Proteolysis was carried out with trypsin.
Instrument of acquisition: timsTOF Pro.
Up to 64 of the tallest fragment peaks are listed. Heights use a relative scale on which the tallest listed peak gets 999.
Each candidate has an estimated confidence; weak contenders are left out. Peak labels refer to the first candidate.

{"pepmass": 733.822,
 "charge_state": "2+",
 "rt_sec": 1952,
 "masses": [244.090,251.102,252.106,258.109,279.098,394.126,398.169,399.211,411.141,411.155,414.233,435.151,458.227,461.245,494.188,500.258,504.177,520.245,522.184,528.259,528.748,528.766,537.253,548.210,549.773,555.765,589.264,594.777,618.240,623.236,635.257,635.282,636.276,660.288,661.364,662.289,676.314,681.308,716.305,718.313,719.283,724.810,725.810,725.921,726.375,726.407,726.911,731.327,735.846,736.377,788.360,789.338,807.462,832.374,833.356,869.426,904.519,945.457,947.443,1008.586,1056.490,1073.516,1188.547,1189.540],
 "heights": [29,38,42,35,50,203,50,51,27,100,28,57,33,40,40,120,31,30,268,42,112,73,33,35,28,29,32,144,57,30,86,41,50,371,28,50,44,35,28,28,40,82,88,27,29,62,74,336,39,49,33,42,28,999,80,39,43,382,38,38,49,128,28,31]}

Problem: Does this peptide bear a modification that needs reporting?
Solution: Yep: carbamidomethylation on C8.

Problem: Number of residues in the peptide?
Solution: Length: 12 residues.

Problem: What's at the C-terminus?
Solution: Arginine, written R.

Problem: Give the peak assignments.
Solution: 399.211 y3; 500.258 y4; 660.288 y5; 731.327 y6; 832.374 y7; 945.457 y8; 1073.516 y9; 1188.547 y10; 594.777 y10²⁺; 676.314 y11²⁺; 279.098 b2; 394.126 b3; 522.184 b4; 1056.490 y9-NH3; 528.259 y9-H2O²⁺; 528.748 y9-NH3²⁺; 504.177 b4-H2O; 618.240 b5-NH3; 719.283 b6-NH3; 789.338 b7-H2O; 251.102 a2; 494.188 a4; 724.810 parent-H2O²⁺; 414.233 QITA internal; 458.227 DQIT internal; 520.245 YDQI internal; 1189.540 y10 isotope

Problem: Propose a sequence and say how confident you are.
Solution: DYDQITAC(cam)THSR
Assignment confidence: near certain
Other candidates: none

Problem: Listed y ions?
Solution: y3, y4, y5, y6, y7, y8, y9, y10 and y11.

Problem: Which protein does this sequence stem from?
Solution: protoporphyrinogen oxidase (XAT740_LOCUS14716, A0A814IZD7, Adineta ricciae), residues 691 to 702 (shared; other genes: 7).